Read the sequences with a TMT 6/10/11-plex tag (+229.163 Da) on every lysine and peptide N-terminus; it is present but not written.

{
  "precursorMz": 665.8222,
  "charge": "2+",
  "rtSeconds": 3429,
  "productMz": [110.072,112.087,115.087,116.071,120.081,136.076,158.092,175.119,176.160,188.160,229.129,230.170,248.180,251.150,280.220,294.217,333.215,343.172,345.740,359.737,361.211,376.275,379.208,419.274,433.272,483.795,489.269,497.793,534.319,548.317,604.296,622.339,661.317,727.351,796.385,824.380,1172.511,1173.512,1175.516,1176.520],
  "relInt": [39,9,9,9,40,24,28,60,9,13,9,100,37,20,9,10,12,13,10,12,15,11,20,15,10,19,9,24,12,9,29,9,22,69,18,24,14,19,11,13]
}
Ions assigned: 112.087 (immonium R-NH3), 120.081 (immonium F), 136.076 (immonium Y), 158.092 (y1-NH3), 175.119 (y1), 229.129 (y2-NH3), 230.170 (intact tag), 333.215 (a1), 343.172 (y4-NH3), 361.211 (b1), 489.269 (b2), 604.296 (b3), 661.317 (b4), 727.351 (y7), 796.385 (a5), 824.380 (b5)
Candidate peptides:
#1 MQDGYFGGAR (99%)
Calculated monoisotopic mass: 1329.6339 Da
Mass error: -3.0 ppm
Intensity explained: 57%
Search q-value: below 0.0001
Protein: Phosphorylase b kinase regulatory subunit (PHKA1, A0A3Q2IC82)
Location: 589-598
Species: Equus caballus
Order not fixed by the main ion series: F6-A9

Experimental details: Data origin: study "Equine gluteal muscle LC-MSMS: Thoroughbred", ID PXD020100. Sample organism: Equus caballus. Sample details: strain: Thoroughbred; material: gluteus medius muscle; mixed groups: 5 RER-susceptible and 5 control horses in one TMT11 multiplex. The digest was prepared with trypsin. The instrument was Q Exactive HF.